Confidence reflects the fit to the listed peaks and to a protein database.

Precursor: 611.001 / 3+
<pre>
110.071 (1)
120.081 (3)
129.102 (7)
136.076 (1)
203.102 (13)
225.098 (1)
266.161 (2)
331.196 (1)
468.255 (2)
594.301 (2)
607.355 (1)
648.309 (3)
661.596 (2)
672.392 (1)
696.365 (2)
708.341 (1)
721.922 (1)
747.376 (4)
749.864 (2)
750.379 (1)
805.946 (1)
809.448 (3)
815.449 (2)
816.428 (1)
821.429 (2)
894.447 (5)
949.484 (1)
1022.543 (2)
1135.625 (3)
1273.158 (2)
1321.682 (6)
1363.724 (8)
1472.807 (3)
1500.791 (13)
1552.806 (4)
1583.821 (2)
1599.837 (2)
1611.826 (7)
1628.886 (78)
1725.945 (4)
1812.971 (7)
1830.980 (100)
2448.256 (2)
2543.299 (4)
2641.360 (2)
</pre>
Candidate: RGAAYEVFKIIDHKPS (0.99)
Modified residues: none | Calculated monoisotopic mass: 1829.9788 Da | Explained intensity: 81% | Backbone bonds with an ion: 9 of 15 | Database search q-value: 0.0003 | Observed mass: 1829.981 Da | Residues the ladder does not order: R1-E6, I11-D12
Peak assignments: y2 (203.102); y3 (331.196); y4 (468.255); y6 (696.365); y7 (809.448); b6 (648.309); b7 (747.376); b8 (894.447); b9 (1022.543); b10 (1135.625); b12 (1363.724); b13 (1500.791); b14 (1628.886); b15 (1725.945); y14-H2O (1599.837); b14-H2O^2+ (805.946); a13 (1472.807); precursor (1830.980); internal HK (266.161); H immonium (110.071); F immonium (120.081); Y immonium (136.076)

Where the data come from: The specimen is from Bos taurus. The peptides were analyzed without enzymatic digestion.